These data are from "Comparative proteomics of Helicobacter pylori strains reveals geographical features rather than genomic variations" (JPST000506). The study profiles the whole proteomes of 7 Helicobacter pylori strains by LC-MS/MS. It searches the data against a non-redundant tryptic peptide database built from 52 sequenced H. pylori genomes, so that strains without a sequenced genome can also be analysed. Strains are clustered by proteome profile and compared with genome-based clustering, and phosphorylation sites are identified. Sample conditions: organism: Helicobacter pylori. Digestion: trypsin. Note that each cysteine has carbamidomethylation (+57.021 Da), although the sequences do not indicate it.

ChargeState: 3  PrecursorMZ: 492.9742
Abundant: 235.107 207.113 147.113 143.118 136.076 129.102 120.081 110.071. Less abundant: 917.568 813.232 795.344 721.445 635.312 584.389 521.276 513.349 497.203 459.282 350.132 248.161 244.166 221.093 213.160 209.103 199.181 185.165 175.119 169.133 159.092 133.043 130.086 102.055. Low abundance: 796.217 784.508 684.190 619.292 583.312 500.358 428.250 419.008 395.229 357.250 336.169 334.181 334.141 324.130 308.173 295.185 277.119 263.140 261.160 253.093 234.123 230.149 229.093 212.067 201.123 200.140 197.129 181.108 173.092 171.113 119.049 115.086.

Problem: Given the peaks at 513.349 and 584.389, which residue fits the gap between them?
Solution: With a residue mass of 71.037, alanine (A) matches the gap of 71.040.

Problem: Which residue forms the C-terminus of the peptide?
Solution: Arginine, i.e. R.

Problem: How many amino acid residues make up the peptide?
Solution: It has 13 residues.

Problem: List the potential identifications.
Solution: AYVLLPVHAPLKR, 0.98

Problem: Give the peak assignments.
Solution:
136.076	immonium Y
207.113	a2+
110.071	immonium H
235.107	b2+
917.568	y8+
513.349	y4+
175.119	y1+
213.160	int VL
185.165	int VL-CO
584.389	y5+
721.445	y6+
209.103	int HA
169.133	int PV-CO
459.282	y8++
308.173	int VHA
263.140	int YV
181.108	int HA-CO
200.140	y3-NH3++
197.129	int PV
Likely co-fragmented peptide: YGEFIACNNYPK [z=3] - y1+ 147.113, b2+ 221.093, y2+ 244.166, b3+ 350.132, b4+ 497.203, y5+ 635.312, y6+ 795.344